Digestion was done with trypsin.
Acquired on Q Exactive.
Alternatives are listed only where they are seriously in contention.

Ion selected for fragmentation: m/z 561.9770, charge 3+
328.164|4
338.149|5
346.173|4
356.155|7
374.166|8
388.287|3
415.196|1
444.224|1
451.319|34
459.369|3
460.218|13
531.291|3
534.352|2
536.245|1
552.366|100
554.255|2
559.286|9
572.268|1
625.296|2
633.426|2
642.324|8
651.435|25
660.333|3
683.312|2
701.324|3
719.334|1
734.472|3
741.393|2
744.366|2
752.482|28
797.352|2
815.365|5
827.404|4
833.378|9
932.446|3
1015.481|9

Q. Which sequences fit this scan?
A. STGGAPTFNVTVTK(tmtpro)
How sure: 0.99
Competing matches: nothing close

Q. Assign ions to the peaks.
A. 346.173 (a5); 356.155 (b5-H2O); 374.166 (b5); 451.319 (y1); 460.218 (PTFN internal); 534.352 (y2-H2O); 552.366 (y2); 554.255 (b7-H2O); 559.286 (PTFNV internal); 572.268 (b7); 633.426 (y3-H2O); 651.435 (y3); 660.333 (PTFNVT internal); 701.324 (b8-H2O); 719.334 (b8); 734.472 (y4-H2O); 752.482 (y4); 815.365 (b9-H2O); 833.378 (b9); 932.446 (b10); 1015.481 (b11-H2O)

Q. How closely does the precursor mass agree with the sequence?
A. The expected m/z is 561.9794, making the error -4.3 ppm.

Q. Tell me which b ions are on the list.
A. b5, b7, b8, b9 and b10.

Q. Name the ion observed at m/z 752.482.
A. m/z 752.482, ion y4, the last 4 residues (TVTK), charge 1+.

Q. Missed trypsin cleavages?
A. There are none.